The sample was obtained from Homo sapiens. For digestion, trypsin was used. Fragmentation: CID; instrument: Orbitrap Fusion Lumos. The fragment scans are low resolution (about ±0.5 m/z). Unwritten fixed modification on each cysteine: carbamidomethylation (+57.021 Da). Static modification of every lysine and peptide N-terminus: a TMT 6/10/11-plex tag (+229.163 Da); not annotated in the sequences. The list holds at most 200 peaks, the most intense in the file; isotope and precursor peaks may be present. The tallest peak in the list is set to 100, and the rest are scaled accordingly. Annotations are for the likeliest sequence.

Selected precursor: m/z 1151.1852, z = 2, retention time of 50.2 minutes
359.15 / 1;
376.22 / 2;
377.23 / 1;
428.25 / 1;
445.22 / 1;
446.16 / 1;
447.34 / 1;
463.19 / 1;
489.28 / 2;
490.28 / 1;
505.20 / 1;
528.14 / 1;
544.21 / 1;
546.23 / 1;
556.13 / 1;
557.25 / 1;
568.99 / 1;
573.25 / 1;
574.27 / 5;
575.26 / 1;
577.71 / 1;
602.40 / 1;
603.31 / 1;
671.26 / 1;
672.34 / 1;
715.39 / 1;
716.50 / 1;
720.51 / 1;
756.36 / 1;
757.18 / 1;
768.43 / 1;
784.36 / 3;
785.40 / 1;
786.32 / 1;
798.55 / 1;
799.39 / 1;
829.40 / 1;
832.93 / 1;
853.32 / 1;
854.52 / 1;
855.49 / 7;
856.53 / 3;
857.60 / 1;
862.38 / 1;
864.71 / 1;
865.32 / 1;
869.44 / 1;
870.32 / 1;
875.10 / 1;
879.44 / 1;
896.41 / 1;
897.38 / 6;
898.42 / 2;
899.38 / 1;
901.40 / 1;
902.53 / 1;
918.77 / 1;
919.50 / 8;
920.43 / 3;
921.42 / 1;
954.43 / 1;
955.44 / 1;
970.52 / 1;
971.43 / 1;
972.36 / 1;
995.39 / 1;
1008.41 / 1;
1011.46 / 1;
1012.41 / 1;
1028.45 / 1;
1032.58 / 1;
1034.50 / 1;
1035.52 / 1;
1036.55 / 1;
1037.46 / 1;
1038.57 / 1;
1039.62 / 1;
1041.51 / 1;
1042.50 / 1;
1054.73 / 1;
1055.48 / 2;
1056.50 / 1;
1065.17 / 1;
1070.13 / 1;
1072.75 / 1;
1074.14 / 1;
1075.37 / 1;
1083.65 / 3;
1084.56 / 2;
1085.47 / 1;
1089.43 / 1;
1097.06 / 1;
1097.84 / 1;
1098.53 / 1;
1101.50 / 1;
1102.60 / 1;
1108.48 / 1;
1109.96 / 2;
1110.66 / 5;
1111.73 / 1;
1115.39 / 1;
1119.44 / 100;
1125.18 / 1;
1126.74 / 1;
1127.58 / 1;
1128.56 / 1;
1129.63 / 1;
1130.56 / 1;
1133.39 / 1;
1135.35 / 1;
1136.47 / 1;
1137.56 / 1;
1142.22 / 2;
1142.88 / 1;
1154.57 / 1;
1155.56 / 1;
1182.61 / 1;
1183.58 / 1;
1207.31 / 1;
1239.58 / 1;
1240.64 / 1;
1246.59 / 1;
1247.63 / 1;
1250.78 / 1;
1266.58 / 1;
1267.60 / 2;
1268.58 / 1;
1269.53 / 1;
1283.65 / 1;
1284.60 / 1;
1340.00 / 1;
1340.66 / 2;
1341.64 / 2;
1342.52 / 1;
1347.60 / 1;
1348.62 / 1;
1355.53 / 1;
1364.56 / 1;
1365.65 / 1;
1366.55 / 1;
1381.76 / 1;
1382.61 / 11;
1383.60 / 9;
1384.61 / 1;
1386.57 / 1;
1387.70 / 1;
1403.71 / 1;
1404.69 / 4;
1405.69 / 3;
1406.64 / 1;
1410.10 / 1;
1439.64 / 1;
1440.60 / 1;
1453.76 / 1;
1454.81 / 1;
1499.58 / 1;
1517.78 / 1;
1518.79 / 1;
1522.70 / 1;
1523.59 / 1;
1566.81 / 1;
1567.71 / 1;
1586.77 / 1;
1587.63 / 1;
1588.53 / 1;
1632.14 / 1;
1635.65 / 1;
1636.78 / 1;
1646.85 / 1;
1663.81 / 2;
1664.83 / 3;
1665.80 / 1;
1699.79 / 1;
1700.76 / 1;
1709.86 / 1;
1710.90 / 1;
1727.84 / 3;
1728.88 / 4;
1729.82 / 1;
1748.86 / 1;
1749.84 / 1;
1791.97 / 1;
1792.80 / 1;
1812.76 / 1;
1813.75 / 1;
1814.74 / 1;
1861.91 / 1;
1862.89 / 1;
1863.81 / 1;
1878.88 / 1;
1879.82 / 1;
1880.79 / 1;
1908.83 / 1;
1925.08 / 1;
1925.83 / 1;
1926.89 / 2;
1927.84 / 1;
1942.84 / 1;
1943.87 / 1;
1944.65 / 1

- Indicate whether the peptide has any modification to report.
  Affirmative: oxidation on M13.

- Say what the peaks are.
  919.50,y(6)
1404.69,y(11)
1727.84,y(14) +PLL
784.36,b(5)
897.38,b(6) +L
1267.60,b(10)
1382.61,b(11) +D
855.49,y(14)-H2O++
785.40,b(5) M+1
898.42,b(6) M+1
920.43,y(6) M+1
1268.58,b(10) M+1
1383.60,b(11) M+1
1405.69,y(11) M+1
1728.88,y(14) M+1

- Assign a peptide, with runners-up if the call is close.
  ESQPLLGTVIDGM[+15.9949]LLLK
Match confidence: very strong
Not ruled out: none close